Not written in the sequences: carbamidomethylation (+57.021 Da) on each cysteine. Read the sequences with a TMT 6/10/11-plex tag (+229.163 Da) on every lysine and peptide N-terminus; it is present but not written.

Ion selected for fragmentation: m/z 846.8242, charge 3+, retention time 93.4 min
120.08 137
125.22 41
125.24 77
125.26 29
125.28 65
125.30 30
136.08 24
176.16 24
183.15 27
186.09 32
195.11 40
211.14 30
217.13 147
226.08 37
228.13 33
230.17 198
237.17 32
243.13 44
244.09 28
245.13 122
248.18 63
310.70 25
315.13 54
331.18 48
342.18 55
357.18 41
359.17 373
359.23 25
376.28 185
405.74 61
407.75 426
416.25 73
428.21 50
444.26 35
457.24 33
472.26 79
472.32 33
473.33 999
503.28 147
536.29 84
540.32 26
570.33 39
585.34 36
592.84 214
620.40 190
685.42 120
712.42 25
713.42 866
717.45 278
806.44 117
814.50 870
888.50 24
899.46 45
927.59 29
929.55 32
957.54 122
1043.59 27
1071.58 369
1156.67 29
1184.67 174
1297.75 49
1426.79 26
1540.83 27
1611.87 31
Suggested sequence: WSPLPFNIIENALPPFPK
Confidence in the match: high
PTMs: only the fixed ones
Chemical formula: C119[13C]8H190N24[15N]2O28
Calculated mass: 2537.4452 Da
Error: +2.2 ppm
Backbone bonds with an ion: 15 of 17
Precursor neutral mass: 2537.451 Da
Peaks accounted for: immonium F (120.08); int PL-28 (183.15); int NA (186.09); int PP (195.11); int PL (211.14); int PF-28 (217.13); int EN-18 (226.08); int NI (228.13); cleaved tag (230.17); y2^2 (237.17); int IE (243.13); int EN (244.09); int PF (245.13); y3^2 (310.70); int ENA (315.13); int PPF (342.18); int IEN (357.18); int PFN (359.17); y4^2 (359.23); y1 (376.28); y5^2 (407.75); b1 (416.25); int IENA (428.21); int LPFN (472.26); y2 (473.33); b2 (503.28); int PFNII (585.34); y3 (620.40); a4 (685.42); b4 (713.42); y4 (717.45); y5 (814.50); y6 (927.59); a6 (929.55); b6 (957.54); a7 (1043.59); b7 (1071.58); a8 (1156.67); b8 (1184.67); b9 (1297.75); b10 (1426.79); b11 (1540.83); b12 (1611.87)

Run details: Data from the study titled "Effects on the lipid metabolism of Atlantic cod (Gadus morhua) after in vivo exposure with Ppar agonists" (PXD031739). The analysed material came from Gadus morhua. Experimental condition: material: liver. The proteins underwent trypsin digestion. Instrument and fragmentation method: Q Exactive, HCD.